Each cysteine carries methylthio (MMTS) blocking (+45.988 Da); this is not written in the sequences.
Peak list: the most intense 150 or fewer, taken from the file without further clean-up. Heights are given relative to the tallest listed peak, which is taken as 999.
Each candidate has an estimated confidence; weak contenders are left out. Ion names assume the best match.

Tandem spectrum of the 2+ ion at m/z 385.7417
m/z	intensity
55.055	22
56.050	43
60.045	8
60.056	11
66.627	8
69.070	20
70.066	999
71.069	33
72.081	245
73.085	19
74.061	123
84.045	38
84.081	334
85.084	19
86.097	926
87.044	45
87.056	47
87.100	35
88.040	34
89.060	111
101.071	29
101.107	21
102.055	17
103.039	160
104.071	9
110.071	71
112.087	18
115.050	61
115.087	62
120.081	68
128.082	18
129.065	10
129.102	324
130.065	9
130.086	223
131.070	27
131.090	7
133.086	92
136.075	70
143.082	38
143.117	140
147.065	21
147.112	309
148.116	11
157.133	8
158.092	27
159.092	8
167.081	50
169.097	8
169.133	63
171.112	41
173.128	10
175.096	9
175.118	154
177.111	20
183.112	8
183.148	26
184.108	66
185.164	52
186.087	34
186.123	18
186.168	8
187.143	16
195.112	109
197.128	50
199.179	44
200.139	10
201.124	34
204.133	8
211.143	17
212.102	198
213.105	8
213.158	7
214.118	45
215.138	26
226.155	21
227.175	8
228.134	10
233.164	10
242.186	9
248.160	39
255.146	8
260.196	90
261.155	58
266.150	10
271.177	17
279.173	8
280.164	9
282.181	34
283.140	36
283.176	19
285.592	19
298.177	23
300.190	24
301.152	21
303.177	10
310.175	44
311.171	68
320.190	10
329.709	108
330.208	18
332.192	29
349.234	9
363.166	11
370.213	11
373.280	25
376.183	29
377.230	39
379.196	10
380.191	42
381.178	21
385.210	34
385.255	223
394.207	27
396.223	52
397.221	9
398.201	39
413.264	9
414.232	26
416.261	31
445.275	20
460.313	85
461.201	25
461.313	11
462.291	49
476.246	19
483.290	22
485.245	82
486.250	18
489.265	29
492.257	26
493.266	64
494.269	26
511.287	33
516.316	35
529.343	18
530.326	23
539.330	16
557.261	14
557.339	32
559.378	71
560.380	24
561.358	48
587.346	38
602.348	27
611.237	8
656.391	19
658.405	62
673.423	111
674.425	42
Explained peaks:
mz,ion
147.112,y1
260.196,y2
373.280,y3
460.313,y4
559.378,y5
673.423,y6
212.102,b2
311.171,b3
398.201,b4
511.287,b5
129.102,y1-18
130.086,y1-17
242.186,y2-18
656.391,y6-17
380.191,b4-18
381.178,b4-17
184.108,a2
283.176,a3
483.290,a5
377.230,parent-17(2+)
173.128,int. SL-28
183.112,int. SL-18
186.123,int. NV-28
199.179,int. LI-28
201.124,int. SL
214.118,int. NV
227.175,int. LI
282.181,int. VSL-18
283.140,int. NVS-18
300.190,int. VSL
301.152,int. NVS
414.232,int. NVSL
60.045,Imm-S
70.066,Imm-P
72.081,Imm-V
84.081,Imm-K-17
86.097,Imm-L/I
87.056,Imm-N
101.107,Imm-K
71.069,Imm-P+i
73.085,Imm-V+i
85.084,Imm-K-17+i
87.100,Imm-L/I+i
131.090,y1-17+i
148.116,y1+i
213.105,b2+i
461.313,y4+i
560.380,y5+i
674.425,y6+i
Proposed peptide: PNVSLIK - 0.99
Mods: none
Calculated mass: 769.4698 Da
Precursor mass error: -1.2 ppm
Intensity explained: 57%
Cleavages seen: 6 of 6
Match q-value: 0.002
Measured neutral mass: 769.469 Da
Residues the ladder does not order: none

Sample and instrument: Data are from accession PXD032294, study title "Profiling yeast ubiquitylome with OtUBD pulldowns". The sample derives from Saccharomyces cerevisiae. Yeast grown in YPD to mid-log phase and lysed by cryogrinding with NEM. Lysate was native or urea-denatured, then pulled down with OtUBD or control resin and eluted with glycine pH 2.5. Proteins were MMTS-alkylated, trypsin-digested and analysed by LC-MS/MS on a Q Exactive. Proteins were digested with trypsin. Acquisition was done on Q Exactive.